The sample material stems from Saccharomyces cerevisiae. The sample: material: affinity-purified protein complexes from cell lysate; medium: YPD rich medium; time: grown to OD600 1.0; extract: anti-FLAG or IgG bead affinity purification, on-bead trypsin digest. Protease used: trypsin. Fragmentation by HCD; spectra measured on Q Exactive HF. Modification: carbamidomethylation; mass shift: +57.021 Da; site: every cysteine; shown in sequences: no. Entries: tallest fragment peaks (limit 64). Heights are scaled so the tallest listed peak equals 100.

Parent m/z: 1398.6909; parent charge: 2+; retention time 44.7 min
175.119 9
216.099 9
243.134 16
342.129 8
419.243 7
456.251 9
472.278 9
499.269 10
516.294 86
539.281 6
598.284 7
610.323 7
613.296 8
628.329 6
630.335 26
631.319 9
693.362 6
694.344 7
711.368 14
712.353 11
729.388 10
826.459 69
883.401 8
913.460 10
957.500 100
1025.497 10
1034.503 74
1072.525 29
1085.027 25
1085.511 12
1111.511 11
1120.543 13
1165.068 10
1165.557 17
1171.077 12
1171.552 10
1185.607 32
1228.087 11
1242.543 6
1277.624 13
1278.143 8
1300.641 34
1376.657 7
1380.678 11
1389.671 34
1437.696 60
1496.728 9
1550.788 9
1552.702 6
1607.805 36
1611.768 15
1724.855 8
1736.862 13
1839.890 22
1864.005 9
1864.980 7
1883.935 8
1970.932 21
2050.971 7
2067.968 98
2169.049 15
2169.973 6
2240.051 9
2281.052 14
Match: IEVNTATPSFEGIHDIDMPVNPPFR, secure, 99%
Intensity explained: 86% | Bond coverage: 21 of 24 | Species: Saccharomyces cerevisiae | Neutral mass: 2795.367 Da | Cleavage: one end was not made by the enzyme | Residues the ladder does not order: I1-E2, P8-S9, P23-F24
Fragment assignments:
175.119 9 y1
216.099 9 internal NT
243.134 16 b2
342.129 8 none
419.243 7 y3
456.251 9 b4
472.278 9 none
499.269 10 y4-NH3
516.294 86 y4
539.281 6 b5-H2O
598.284 7 none
610.323 7 b6-H2O
613.296 8 none
628.329 6 b6
630.335 26 y5
631.319 9 none
693.362 6 none
694.344 7 none
711.368 14 b7-H2O
712.353 11 b7-NH3
729.388 10 b7
826.459 69 y7
883.401 8 none
913.460 10 b9
957.500 100 y8
1025.497 10 b19-H2O^2
1034.503 74 b19^2
1072.525 29 y9
1085.027 25 y19^2
1085.511 12 none
1111.511 11 none
1120.543 13 y20^2
1165.068 10 none
1165.557 17 none
1171.077 12 y21^2
1171.552 10 b11-H2O
1185.607 32 y10
1228.087 11 y22^2
1242.543 6 none
1277.624 13 y23^2
1278.143 8 none
1300.641 34 y11
1376.657 7 none
1380.678 11 none
1389.671 34 parent-H2O^2
1437.696 60 y12
1496.728 9 b14
1550.788 9 y13
1552.702 6 none
1607.805 36 y14
1611.768 15 b15
1724.855 8 b16
1736.862 13 y15
1839.890 22 b17
1864.005 9 none
1864.980 7 none
1883.935 8 y16
1970.932 21 b18
2050.971 7 b19-NH3
2067.968 98 b19
2169.049 15 y19
2169.973 6 none
2240.051 9 y20
2281.052 14 b21